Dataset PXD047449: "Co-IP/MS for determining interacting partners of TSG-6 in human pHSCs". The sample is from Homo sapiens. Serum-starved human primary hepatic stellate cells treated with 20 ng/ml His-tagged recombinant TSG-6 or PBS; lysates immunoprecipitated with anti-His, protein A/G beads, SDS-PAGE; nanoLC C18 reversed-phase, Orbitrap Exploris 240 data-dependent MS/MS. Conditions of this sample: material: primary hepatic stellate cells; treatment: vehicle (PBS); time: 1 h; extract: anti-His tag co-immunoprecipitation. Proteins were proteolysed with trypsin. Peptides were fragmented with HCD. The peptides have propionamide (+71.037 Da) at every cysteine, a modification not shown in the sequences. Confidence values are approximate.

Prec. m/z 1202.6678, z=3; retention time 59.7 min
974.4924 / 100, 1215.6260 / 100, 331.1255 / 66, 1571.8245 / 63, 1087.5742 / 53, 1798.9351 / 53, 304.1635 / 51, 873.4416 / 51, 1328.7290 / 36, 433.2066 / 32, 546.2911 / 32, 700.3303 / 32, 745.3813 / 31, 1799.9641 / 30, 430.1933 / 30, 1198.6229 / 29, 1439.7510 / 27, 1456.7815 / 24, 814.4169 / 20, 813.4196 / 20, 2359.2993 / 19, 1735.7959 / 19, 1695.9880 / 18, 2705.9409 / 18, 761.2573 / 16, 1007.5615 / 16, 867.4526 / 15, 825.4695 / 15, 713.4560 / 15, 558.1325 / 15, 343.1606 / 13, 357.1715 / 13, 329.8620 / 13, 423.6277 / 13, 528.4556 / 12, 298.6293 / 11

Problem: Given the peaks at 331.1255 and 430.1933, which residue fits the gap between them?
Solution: The spacing of 99.0678 matches valine (V), whose residue mass is 99.0684.

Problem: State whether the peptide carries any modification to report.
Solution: Modifications to report: none.

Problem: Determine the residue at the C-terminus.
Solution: That is arginine (R).

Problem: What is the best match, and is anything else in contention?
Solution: SDQVNGVLVLSLLDKIIGAVDQIQLTQAQLEER [almost certain]

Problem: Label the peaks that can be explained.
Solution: y2 (304.1635); y3 (433.2066); y4 (546.2911); y6 (745.3813); y7 (873.4416); y8 (974.4924); y9 (1087.5742); y10 (1215.6260); y11 (1328.7290); y12 (1456.7815); y13 (1571.8245); y16 (1798.9351); b3 (331.1255); b4 (430.1933); b7 (700.3303); b8 (813.4196); y10-NH3 (1198.6229); y12-NH3 (1439.7510); b10-H2O (1007.5615); int DQV (343.1606); b8 M+1 (814.4169)

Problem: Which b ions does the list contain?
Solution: b3, b4, b7 and b8.

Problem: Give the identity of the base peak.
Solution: At m/z 974.4924 the ion is y8, which denotes the last 8 residues (TQAQLEER), charge 1+.

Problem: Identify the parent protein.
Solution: Caveolae-associated protein 1 (CAVIN1, Q6NZI2), residues 46 to 78.